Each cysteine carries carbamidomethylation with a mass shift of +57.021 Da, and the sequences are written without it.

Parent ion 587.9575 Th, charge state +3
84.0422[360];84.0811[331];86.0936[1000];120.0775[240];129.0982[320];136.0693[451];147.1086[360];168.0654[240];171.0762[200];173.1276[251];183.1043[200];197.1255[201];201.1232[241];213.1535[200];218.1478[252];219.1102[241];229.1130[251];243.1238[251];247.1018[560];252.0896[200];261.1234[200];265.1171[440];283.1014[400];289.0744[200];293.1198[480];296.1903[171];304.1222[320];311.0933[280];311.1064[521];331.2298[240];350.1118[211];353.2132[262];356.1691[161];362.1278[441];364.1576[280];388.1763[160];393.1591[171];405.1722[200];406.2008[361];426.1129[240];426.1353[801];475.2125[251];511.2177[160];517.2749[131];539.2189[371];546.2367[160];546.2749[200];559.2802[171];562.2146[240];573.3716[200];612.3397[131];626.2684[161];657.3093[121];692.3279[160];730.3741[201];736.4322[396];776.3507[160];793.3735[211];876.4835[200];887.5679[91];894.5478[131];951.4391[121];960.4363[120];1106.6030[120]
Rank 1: M[Oxidation]YDIVTEGTYEIIAK
Confidence: uncertain, 50%
Other possibilities: M[Oxidation]YDIVTEGTYELIAK, uncertain, 50%
Precursor neutral mass: 1760.851 Da
Annotated peaks under the best match:
m/z 218.1478: y2
m/z 331.2298: y3
m/z 573.3716: y5
m/z 736.4322: y6
m/z 612.3397: y11(2+)
m/z 311.1064: b2
m/z 426.1353: b3
m/z 539.2189: b4
m/z 201.1232: y2-NH3
m/z 876.4835: y8-H2O
m/z 406.2008: int. YEI
m/z 84.0811: imm(K-NH3)
m/z 86.0936: imm(L/I)

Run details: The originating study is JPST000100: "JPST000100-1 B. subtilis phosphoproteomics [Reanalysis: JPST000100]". The sample originates from Bacillus subtilis. The sample: extract: phosphopeptide enrichment. The peptides result from digestion with trypsin. Recorded on TripleTOF 5600.